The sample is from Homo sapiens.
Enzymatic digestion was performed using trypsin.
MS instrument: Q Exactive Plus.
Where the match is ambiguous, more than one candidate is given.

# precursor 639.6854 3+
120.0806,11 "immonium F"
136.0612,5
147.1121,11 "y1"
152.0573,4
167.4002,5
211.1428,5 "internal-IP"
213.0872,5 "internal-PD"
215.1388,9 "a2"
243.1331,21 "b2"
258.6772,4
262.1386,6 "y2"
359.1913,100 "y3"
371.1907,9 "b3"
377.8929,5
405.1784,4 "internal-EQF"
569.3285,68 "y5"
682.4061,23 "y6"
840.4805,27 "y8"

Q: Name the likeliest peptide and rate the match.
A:
* LEQFVSILM(ox)ASIPLPDK 99%

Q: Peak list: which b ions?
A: b2 and b3.

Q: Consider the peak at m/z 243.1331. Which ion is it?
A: The m/z 243.1331 peak is b2, meaning the first 2 residues (LE), charge 1+.

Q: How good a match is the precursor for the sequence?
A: A theoretical m/z of 639.6849 puts the error at +0.8 ppm.